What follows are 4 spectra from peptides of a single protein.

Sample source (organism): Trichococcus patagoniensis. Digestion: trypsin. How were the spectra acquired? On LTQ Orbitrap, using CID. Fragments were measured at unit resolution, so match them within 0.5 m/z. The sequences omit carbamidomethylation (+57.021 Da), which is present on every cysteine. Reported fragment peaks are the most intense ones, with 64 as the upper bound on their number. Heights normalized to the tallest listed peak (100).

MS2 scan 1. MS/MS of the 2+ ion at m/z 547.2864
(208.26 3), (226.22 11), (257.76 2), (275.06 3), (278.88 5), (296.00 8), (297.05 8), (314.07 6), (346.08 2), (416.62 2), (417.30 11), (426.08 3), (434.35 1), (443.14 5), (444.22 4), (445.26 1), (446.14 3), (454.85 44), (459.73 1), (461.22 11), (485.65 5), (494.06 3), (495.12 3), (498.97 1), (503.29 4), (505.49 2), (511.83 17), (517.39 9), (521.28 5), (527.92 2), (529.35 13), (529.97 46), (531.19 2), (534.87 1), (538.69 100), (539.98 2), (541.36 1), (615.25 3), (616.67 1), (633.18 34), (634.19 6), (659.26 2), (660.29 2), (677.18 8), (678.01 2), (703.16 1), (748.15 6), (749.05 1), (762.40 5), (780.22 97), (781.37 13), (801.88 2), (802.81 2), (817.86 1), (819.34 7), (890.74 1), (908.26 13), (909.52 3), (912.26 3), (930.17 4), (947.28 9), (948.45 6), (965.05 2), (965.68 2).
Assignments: 780.22: y7, 454.85: y8(2+), 633.18: y6, 511.83: y9(2+), 908.26: y8, 781.37: y7 iso1, 461.22: b4, 417.30: y4, 947.28: b9, 677.18: b6, 297.05: b3-NH3, 296.00: b3-H2O, 819.34: b8, 634.19: y6 iso1, 948.45: b9 iso1, 314.07: b3, 748.15: b7, 443.14: b4-H2O, 930.17: b9-NH3, 615.25: y6-H2O, 275.06: y2, 678.01: b6 iso1, 749.05: b7 iso1
Proposed peptides:
* ANKFSEAAQK (0.99)

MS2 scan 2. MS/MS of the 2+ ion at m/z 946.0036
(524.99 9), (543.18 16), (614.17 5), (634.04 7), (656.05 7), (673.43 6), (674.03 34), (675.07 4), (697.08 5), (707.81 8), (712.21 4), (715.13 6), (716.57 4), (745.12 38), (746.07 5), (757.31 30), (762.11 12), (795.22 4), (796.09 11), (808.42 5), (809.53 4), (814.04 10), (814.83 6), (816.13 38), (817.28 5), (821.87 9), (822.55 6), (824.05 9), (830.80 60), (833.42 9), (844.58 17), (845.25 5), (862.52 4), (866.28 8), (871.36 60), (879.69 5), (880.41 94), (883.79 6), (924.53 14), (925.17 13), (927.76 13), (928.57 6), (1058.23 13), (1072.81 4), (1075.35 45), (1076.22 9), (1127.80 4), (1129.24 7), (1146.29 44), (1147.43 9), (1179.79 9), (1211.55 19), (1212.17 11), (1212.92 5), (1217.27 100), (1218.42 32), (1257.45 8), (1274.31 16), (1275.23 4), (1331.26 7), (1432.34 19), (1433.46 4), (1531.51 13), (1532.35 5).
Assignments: 1217.27: b12, 880.41: b18(2+), 830.80: b17(2+), 1075.35: b10, 1146.29: b11, 816.13: y9, 745.12: y8, 674.03: y7, 1218.42: b12 iso1, 1432.34: b15, 1274.31: b13, 1531.51: b16, 1058.23: y11 or b10-NH3, 762.11: b7, 1147.43: b11 iso1, 1076.22: b10 iso1, 1257.45: y13, 656.05: y7-H2O, 1331.26: b14, 634.04: b6, 1532.35: b16 iso1, 817.28: y9 iso1, 746.07: y8 iso1, 675.07: y7 iso1, 716.57: b15(2+), 1275.23: b13 iso1, 1433.46: b15 iso1
Proposed peptides:
* FSEAAQKAIEAAGGTVEVI (0.99)

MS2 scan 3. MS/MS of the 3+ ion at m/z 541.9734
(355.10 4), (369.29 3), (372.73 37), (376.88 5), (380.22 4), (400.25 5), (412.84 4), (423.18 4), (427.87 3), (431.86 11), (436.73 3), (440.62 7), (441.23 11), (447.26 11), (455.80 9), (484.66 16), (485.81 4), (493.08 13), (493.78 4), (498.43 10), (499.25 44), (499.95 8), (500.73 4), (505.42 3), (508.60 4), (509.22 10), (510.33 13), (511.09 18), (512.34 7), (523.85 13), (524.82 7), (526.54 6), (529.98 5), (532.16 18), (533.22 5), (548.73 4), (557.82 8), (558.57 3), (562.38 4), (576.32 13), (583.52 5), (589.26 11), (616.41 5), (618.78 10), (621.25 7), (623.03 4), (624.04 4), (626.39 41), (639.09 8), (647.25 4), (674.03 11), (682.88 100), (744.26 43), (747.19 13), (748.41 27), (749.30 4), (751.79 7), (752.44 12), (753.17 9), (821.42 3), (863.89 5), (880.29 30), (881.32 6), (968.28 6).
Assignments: 682.88: y12(2+), 744.26: y7, 626.39: y11(2+), 372.73: y7(2+), 880.29: b7, 576.32: y5, 747.19: y13(2+), 510.33: b4, 752.44: b6, 447.26: y4, 674.03: y12-H2O(2+), 441.23: b7(2+) or b12(3+), 589.26: b10(2+), 431.86: b7-H2O(2+), 498.43: y13(3+), 455.80: y12(3+), 557.82: y10(2+), 881.32: b7 iso1, 647.25: y6, 436.73: y8(2+)
Proposed peptides:
* MKLHELKPAEGSRK (0.99)

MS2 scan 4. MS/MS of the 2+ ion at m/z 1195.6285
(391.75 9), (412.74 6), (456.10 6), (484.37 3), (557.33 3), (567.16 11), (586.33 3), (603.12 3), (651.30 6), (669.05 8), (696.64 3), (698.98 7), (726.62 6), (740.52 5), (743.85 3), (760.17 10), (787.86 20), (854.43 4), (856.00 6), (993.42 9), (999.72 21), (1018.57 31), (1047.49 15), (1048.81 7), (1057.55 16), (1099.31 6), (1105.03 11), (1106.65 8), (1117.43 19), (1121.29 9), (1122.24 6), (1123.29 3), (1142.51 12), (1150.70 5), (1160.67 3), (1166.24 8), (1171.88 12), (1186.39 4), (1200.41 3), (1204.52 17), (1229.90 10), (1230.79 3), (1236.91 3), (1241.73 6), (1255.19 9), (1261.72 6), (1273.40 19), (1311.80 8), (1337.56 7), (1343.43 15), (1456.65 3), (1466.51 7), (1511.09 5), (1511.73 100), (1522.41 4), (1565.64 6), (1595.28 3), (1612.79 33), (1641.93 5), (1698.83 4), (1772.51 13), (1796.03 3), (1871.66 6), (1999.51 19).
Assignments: 1511.73: y14, 1612.79: y15, 1018.57: y9, 999.72: y19(2+), 1117.43: y10, 1273.40: b12, 1057.55: y20(2+), 1343.43: y12, 1047.49: b10, 1772.51: b17, 1142.51: b11-H2O, 760.17: b7-H2O, 391.75: b3, 1099.31: y10-H2O, 651.30: a6, 1871.66: b18, 1186.39: p-H2O(2+)
Proposed peptides:
* FEDGTEVTPALLVETGIVKDEK (0.99)

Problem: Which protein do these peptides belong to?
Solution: Large ribosomal subunit protein uL15 (rplO, A0A2T5IP64).

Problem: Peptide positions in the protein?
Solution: MKLHELKPAEGSRK (1-14), FEDGTEVTPALLVETGIVKDEK (85-106), ANKFSEAAQK (125-134), FSEAAQKAIEAAGGTVEVI (128-146).

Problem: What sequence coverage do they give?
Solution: Of the 146 residues in the protein, the peptides cover 58, or 40%.